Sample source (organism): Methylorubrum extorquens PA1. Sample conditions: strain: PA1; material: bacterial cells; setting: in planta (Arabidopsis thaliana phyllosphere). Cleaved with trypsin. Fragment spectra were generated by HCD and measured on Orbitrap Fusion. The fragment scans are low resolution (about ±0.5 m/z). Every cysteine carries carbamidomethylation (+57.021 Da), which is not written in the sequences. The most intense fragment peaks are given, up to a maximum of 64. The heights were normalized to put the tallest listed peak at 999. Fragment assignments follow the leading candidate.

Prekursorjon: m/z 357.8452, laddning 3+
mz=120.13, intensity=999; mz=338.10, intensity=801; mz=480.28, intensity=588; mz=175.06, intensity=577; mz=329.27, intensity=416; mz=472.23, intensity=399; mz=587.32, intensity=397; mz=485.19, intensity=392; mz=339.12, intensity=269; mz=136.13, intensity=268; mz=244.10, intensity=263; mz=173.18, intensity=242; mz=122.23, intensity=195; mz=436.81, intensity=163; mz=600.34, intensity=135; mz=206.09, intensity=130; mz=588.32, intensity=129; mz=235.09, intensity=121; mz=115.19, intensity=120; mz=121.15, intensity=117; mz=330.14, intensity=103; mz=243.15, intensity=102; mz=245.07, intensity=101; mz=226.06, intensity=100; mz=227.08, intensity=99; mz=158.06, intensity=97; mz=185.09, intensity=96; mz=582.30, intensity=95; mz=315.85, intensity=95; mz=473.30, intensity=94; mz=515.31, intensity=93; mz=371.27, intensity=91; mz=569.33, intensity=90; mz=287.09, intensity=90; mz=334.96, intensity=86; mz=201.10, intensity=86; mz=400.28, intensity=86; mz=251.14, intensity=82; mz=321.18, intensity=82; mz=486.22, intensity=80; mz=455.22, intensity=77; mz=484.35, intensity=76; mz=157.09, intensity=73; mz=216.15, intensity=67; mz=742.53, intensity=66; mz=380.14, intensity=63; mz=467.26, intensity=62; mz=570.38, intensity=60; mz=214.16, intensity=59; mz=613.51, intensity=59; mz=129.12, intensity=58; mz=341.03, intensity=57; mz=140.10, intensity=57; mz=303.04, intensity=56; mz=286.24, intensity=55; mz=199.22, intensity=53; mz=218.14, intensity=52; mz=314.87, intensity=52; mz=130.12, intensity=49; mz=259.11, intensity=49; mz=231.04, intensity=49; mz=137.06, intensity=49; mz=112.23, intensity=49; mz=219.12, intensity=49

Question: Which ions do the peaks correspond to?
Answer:
| m/z | ion |
|---|---|
| 175.06 | y1 +R |
| 338.10 | y2 +Y |
| 485.19 | y3 +F |
| 243.15 | y3^2 |
| 600.34 | y4 +D |
| 244.10 | b2 +RS |
| 472.23 | b4 +LD |
| 587.32 | b5 +D |
| 157.09 | y1-18 |
| 158.06 | y1-17 |
| 467.26 | y3-18 |
| 226.06 | b2-18 |
| 455.22 | b4-17 |
| 129.12 | a1 |
| 216.15 | a2 |
| 329.27 | a3 |
| 120.13 | imm. F |
| 136.13 | imm. Y |
| 473.30 | b4 M+1 |
| 486.22 | y3 M+1 |
| 588.32 | b5 M+1 |

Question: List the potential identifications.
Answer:
1. RSLDDFYR, probability 0.99

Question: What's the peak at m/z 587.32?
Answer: That's b5 at m/z 587.32, in other words the first 5 residues (RSLDD), charge 1+.